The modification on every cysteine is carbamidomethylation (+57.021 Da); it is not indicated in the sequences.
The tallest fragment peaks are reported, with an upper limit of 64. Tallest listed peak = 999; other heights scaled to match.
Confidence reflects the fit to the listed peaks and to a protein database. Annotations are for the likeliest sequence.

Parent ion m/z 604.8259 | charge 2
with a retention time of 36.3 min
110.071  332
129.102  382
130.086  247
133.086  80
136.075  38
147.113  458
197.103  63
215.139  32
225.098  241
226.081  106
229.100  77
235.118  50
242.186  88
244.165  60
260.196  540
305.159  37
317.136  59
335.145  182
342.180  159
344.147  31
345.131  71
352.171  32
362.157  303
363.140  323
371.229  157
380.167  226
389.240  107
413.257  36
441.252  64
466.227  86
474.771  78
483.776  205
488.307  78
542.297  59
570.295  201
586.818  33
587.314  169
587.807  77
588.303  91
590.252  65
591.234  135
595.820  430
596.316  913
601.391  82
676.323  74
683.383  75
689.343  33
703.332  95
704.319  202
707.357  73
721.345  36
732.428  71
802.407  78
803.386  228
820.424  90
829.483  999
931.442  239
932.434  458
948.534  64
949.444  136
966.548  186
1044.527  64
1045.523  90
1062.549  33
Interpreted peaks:
y1+ 147.113
y2+ 260.196
y3+ 389.240
y4+ 488.307
y5+ 601.391
y6+ 732.428
y7+ 829.483
y8+ 966.548
y8++ 483.776
b3+ 380.167
b6+ 721.345
b8+ 949.444
b9+ 1062.549
y1-H2O+ 129.102
y1-NH3+ 130.086
y2-H2O+ 242.186
y3-H2O+ 371.229
y8-H2O+ 948.534
y8-H2O++ 474.771
b2-H2O+ 225.098
b2-NH3+ 226.081
b3-H2O+ 362.157
b3-NH3+ 363.140
b5-H2O+ 590.252
b5-NH3+ 591.234
b6-H2O+ 703.332
b6-NH3+ 704.319
b7-H2O+ 802.407
b7-NH3+ 803.386
b8-H2O+ 931.442
b8-NH3+ 932.434
b8-H2O++ 466.227
b9-H2O+ 1044.527
b9-NH3+ 1045.523
a3+ 352.171
precursor-H2O++ 595.820
precursor-NH3++ 596.316
internal PM 229.100
internal HP 235.118
internal PMLV 441.252
internal PMLVE 570.295
internal PMLVEL 683.383
immonium H 110.071
Top hit: QNHPMLVELK (0.99)
Modified residues: none
Calculated mass: 1207.6383 Da
Precursor mass error: -0.9 ppm
Matched intensity: 85%
Bonds covered: 8 of 9
Source protein: U6 snRNA-associated Sm-like protein LSm4 (LSM4, Q9Y4Z0)
Position in protein: 11-20
Protein's organism: Homo sapiens
Order not shown by the fragments: Q1-N2

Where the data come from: Source organism: Homo sapiens. Method used for fragmentation: HCD.